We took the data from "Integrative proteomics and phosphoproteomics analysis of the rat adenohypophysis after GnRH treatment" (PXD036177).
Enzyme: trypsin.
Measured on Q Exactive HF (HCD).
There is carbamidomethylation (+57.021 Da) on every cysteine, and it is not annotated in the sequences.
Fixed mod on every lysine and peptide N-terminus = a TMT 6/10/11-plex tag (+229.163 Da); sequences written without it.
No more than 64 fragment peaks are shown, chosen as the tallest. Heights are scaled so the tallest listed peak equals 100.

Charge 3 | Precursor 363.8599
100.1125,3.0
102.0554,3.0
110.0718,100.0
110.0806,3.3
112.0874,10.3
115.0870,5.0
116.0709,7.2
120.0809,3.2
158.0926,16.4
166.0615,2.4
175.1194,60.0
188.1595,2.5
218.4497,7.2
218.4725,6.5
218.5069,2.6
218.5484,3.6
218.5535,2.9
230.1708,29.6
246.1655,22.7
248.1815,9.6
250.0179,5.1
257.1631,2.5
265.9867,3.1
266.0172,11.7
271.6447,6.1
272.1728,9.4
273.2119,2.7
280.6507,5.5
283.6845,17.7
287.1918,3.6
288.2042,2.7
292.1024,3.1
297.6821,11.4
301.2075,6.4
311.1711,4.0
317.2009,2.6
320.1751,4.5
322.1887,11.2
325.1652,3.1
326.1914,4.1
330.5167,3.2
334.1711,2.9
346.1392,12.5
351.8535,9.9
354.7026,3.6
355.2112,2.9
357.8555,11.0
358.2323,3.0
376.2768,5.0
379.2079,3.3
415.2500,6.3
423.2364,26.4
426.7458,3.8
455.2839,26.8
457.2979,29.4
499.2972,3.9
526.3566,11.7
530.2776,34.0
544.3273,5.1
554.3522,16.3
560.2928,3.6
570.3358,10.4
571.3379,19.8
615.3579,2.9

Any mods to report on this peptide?
No, none.

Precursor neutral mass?
The neutral mass is 1088.558 Da, from (m/z − 1.00728) × 3.

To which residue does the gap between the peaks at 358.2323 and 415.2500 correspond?
The gap amounts to 57.0177; the matching residue is glycine (G) at residue mass 57.0215.

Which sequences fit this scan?
AGGDHTFR
ID confidence: near certain
Runners-up: none

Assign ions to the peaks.
mz,ion
175.1194,y1
322.1887,y2
423.2364,y3
560.2928,y4
280.6507,y4++
301.2075,b1
358.2323,b2
415.2500,b3
530.2776,b4
334.1711,b5++
158.0926,y1-NH3
271.6447,y4-H2O++
325.1652,b5-H2O++
273.2119,a1
357.8555,p-H2O+++
110.0718,imm H
112.0874,imm R-NH3
120.0809,imm F
230.1708,whole tag

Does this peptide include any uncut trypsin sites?
No missed cleavages.

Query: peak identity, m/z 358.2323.
Assignment for m/z 358.2323: b2, i.e. the first 2 residues (AG), charge 1+.

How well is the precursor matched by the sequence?
m/z (calc) = 363.8595; error = +1.2 ppm.